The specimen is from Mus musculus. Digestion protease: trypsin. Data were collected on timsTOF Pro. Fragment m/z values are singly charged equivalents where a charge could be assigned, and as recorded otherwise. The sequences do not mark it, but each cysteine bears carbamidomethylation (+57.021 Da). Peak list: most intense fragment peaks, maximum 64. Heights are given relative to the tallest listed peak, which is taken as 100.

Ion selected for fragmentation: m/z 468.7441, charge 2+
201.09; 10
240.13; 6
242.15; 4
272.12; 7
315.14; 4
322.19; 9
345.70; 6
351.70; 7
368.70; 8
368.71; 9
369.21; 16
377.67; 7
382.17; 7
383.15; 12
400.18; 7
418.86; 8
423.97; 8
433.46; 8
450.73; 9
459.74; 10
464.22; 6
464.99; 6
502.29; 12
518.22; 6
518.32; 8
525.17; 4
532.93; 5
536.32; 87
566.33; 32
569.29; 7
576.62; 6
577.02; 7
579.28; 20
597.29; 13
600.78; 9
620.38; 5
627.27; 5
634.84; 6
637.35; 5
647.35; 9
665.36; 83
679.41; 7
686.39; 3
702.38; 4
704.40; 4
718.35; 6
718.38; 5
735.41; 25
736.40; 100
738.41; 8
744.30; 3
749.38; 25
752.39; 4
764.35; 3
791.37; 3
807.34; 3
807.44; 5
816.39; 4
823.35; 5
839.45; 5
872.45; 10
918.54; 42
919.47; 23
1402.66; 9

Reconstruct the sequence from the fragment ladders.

The 2+ precursor ion, m/z 468.7441, has neutral mass 935.474 Da.

We read the y series from the C-terminus, starting from water plus a proton (19.018):
y2 322.19: +303.17 = a gap that may be F + R (this step gives no order)
y 536.32: +214.13 = a gap that may be L/I + T (this step gives no order)
y 665.36: +129.04 = E
y 736.40: +71.04 = A
y 807.44: +71.04 = A
Mass difference, last y ion to MH+: 129.04 = E

b fragments, read from the N-terminus, starting with one proton (1.007):
b2 201.09: +200.08 = a gap that may be A + E (this step gives no order)
b3 272.12: +71.03 = A

Putting the steps together: EAAE(214.13 Da)(303.17 Da). This is not a full sequence.

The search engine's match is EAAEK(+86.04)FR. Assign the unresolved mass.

K(+86.04) accounts for the 214.13 gap (calc. 214.132).
FR accounts for the 303.17 gap (calc. 303.170).
The peptide's calculated mass is 935.471 Da.

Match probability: 90%
Labelled peaks: b2 = 201.09; b3 = 272.12; y2 = 322.19; y5^2 = 368.70; p-18^2 = 459.74; y3 = 536.32; b5-18 = 597.29; y4-18 = 647.35; y4 = 665.36; y5-18 = 718.38; y5 = 736.40; y6 = 807.44